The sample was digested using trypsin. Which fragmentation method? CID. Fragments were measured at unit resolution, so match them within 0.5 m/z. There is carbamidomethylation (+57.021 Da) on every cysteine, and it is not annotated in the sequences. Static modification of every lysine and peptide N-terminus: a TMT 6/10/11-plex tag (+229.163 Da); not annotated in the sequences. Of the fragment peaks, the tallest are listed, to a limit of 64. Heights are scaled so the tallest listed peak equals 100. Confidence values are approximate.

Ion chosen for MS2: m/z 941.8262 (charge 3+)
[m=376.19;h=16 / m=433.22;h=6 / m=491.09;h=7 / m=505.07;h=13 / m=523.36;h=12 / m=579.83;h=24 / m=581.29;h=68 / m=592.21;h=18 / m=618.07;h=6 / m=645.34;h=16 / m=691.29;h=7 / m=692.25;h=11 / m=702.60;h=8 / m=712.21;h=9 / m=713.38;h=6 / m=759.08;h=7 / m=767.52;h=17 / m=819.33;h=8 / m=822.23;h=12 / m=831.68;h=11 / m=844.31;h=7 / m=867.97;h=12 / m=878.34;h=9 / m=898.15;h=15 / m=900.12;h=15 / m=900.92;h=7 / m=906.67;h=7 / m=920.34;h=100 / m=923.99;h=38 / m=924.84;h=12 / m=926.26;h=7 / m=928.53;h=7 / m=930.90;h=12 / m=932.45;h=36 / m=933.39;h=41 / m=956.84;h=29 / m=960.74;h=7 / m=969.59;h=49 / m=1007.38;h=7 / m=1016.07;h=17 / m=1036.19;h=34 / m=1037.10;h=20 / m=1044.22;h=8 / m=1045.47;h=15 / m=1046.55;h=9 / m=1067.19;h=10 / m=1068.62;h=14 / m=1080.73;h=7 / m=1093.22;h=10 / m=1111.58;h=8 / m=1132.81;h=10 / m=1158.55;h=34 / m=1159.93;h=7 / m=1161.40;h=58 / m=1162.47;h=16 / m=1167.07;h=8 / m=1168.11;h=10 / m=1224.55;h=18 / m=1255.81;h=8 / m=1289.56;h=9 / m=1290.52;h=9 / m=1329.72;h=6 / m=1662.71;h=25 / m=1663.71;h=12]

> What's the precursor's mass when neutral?
2822.457 Da, where the mass equals 3 times (m/z − 1.00728).

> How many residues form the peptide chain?
21 residues in total.

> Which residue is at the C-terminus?
Lysine, symbol K.

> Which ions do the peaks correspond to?
376.19 is y1+, 491.09 is y2+, 523.36 is b7++, 579.83 is b8++, 581.29 is y9++, 592.21 is y3+, 691.29 is y4+, 702.60 is b10++, 767.52 is b11++, 819.33 is b5+, 822.23 is y5+, 831.68 is b12++, 900.12 is b14-H2O++, 928.53 is b15-H2O++, 932.45 is b6+, 933.39 is y6-NH3+, 1007.38 is y7+, 1045.47 is b7+, 1046.55 is b7+ M+1, 1067.19 is b17++, 1158.55 is b8+, 1161.40 is y9+, 1162.47 is y9+ M+1, 1167.07 is b19++, 1224.55 is b20++, 1289.56 is b9+, 1662.71 is b12+, 1663.71 is b12+ M+1

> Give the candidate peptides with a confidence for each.
NQYALLLIMDEEPGGQMVTDK - 0.99

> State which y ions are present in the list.
y1, y2, y3, y4, y5, y7 and y9.